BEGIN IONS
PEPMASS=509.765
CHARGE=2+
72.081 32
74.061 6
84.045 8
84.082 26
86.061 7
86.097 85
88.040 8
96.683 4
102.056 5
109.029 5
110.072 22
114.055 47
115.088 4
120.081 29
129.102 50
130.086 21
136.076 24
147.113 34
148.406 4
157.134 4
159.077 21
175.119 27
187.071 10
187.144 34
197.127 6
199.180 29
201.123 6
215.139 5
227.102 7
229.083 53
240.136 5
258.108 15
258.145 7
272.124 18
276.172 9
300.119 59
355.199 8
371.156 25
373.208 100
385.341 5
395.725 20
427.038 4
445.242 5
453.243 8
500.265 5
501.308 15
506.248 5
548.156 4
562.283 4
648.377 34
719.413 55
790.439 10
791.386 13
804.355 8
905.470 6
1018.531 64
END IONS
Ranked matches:
#1 [Acetyl]-ADAAFKPEK, 0.99
Calculated monoisotopic mass: 1017.5131 Da
Matched intensity: 63%
From protein: PCI domain-containing protein (SMACR_04308, A0A8S9A2G9)
Location: 2-10
Organism: Sordaria macrospora
Observed mass: 1017.515 Da
Ions assigned: immonium E-H2O (84.045); immonium K-NH3 (84.082); a1 (86.061); immonium D (88.040); immonium E (102.056); b1 (114.055); immonium F (120.081); y1-H2O (129.102); y1-NH3 (130.086); y1 (147.113); int. DA-CO (159.077); int. DA (187.071); int. PE (227.102); b2 (229.083); int. DAA (258.108); y2-H2O (258.145); a3 (272.124); int. FK (276.172); b3 (300.119); y3-H2O (355.199); b4 (371.156); y3 (373.208); y7^2+ (395.725); y8^2+ (453.243); y4 (501.308); y5 (648.377); y6 (719.413); y7 (790.439); y8 (905.470)

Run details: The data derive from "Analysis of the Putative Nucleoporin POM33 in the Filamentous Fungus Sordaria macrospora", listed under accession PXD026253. The specimen is from Sordaria macrospora. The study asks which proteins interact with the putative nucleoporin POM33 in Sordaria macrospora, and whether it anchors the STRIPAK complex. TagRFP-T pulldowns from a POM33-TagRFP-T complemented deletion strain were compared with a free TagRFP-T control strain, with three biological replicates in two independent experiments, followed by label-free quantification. The sample: material: mycelium; medium: biomalt maize medium (BMM), liquid; time: 3 days growth; extract: anti-TagRFP-T pulldown, in-gel tryptic digest. Enzyme used for proteolysis: trypsin. The instrument used was Q Exactive HF. Multiply charged fragments may be listed at their singly charged m/z, since the data were charge-deconvoluted.